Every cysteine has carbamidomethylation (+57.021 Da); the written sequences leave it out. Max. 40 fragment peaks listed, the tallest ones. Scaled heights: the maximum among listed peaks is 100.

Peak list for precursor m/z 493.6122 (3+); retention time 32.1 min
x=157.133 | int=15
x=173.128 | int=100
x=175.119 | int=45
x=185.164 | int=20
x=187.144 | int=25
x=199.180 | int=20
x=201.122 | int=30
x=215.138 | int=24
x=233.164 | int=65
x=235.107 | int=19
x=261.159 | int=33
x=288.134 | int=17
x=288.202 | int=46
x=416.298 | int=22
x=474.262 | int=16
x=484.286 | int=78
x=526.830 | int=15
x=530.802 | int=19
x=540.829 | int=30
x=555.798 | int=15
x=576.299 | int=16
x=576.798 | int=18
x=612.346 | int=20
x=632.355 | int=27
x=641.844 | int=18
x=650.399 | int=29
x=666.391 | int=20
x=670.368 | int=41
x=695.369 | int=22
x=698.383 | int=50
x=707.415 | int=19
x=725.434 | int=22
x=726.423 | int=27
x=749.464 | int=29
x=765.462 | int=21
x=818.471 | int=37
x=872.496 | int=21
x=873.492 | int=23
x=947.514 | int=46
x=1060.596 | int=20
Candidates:
1) ASFLIESVTDLRK | 90%
Modifications: none
Elemental formula: C66H111N17O21
Mass error: +0.5 ppm
Intensity explained: 15%
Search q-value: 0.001
From protein: Blue-light photoreceptor PHR2-like (LOC107769279, A0A1S3XW91)
Residues: 174-186
Peak annotations: 288.134 -> b3-H2O | 416.298 -> y3 | 474.262 -> y8^2+ | 530.802 -> y9^2+ | 818.471 -> y7 | 947.514 -> y8 | 1060.596 -> y9

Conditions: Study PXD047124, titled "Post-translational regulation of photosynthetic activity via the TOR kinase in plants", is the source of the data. The biological source of the sample is Nicotiana benthamiana. Sample conditions: material: leaf; treatment: vehicle (DMSO). Enzyme: trypsin. Fragmentation: HCD; instrument: Q Exactive.